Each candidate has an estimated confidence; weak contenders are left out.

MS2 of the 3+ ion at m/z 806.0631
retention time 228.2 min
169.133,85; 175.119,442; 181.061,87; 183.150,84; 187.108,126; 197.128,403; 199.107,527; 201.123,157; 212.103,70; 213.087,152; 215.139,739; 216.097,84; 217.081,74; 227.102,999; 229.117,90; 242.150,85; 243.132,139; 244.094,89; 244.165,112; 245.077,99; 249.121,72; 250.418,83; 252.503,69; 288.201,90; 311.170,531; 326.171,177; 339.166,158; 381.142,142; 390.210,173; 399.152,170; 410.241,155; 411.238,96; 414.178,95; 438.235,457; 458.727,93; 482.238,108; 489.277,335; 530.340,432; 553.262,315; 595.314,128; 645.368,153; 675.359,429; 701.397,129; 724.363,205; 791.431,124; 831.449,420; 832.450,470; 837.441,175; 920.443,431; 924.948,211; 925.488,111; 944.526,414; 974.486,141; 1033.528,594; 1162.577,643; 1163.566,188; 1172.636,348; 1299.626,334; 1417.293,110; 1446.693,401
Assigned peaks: y1 (175.119); y3 (390.210); y4 (489.277); y5 (675.359); y7 (920.443); y8 (1033.528); y9 (1162.577); y10 (1299.626); y11 (1446.693); y15++ (924.948); y16++ (974.486); b2 (243.132); a2 (215.139); internal-PEV (326.171); internal-FHE (414.178)
First choice: ELPEVTN(deam)SVFHEINMWVSQR (prob. 60%) or ELPEVTNSVFHEINMWVSQR with an M+1 precursor (prob. 30%)
From protein: Monoglyceride lipase (MGLL, Q99685); Organism: Homo sapiens

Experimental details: organism=Homo sapiens. The sample: material: colon mucosa biopsy; clinical group: rheumatoid arthritis, gastrointestinal healthy; method: label-free LC-MS/MS, Q Exactive Plus, positive DDA. Protein digestion was performed with trypsin. The technique used to fragment the peptides was HCD.